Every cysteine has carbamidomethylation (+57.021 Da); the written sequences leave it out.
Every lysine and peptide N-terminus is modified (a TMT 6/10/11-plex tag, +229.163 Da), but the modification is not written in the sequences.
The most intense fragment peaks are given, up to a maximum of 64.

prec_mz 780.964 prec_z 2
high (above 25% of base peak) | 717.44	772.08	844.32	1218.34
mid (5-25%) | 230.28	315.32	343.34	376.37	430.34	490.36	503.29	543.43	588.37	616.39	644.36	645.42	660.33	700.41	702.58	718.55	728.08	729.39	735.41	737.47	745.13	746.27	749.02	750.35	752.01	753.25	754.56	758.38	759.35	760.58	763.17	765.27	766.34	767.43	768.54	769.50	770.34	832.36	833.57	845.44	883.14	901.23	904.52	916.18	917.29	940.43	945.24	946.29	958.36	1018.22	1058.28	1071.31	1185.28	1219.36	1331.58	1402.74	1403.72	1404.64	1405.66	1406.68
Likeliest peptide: ICILDGGINK (prob. 0.99)
Modified residues: only the fixed ones
Backbone bonds with an ion: 9 of 9
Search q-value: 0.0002
Protein: TBC domain-containing protein kinase-like protein (TBCK, Q8TEA7)
Observed mass: 1559.913 Da
Stretches of unproven order: none
Peak labels: a1 (315.32), b1 (343.34), y1 (376.37), y2 (490.36), b2 (503.29), a3 (588.37), b3 (616.39), y4 (660.33), y5-NH3 (700.41), y5 (717.44), y5 iso1 (718.55), b4 (729.39), precursor-H2O(2+) (772.08), y6 (832.36), b5 (844.32), b5 iso1 (845.44), b7-H2O (940.43), b7 (958.36)

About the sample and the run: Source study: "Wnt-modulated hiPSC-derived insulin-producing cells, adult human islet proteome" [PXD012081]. The sample analysed here came from Homo sapiens. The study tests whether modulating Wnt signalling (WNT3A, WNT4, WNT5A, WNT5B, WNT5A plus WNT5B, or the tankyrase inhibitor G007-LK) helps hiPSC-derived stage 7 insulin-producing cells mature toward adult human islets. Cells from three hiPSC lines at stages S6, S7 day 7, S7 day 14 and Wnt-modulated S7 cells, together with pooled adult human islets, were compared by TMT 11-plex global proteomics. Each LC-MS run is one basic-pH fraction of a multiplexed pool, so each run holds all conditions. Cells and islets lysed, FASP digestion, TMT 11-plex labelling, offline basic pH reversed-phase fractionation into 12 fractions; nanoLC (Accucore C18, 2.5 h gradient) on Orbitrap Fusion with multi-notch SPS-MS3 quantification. Recorded for this sample: run type: fraction series; material: hiPSC-derived pancreatic endocrine cells and adult pancreatic islets (mixed in TMT pool); extract: basic pH reversed-phase peptide fraction. Proteins were cut into peptides with trypsin. The fragmentation method was CID, and the measurements were made on Orbitrap Fusion. Fragment m/z values are accurate only to about 0.5.